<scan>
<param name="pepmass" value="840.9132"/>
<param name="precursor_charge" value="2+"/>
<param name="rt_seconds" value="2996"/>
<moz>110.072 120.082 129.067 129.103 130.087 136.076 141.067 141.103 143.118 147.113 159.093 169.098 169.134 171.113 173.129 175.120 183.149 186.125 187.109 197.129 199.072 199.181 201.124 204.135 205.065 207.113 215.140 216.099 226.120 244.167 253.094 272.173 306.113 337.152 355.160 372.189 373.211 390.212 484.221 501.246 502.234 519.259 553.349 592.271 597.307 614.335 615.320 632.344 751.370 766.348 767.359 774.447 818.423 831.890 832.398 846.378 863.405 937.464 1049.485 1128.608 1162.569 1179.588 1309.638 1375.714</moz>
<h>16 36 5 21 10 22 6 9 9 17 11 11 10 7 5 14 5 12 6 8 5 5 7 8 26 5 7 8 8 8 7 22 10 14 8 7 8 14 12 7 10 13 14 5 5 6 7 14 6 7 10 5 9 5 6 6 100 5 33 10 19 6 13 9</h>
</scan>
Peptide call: EGK(+57.02)FLWPGFGENSR, 20%; or (+57.02)-EGKFLWPGFGENSR, 20%
The peaks do not settle the modification site.
Observed mass: 1679.812 Da
Assignments (best match): y8 863.405 | F immonium 120.082 | y9 1049.485 | y10 1162.569 | y1 175.120 | b5 632.344 | b4 519.259 | y11 1309.638 | W immonium 159.093 | b4-NH3 502.234 | b6 818.423 | b3-NH3 355.160 | b4-H2O 501.246 | y7 766.348 | b5-NH3 615.320 | b3 372.189 | precursor-NH3(2+) 832.398 | y8-NH3 846.378 | b5-H2O 614.335

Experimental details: Sample: Homo sapiens. Digested with trypsin. The fragmentation method was HCD, and the measurements were made on Q Exactive.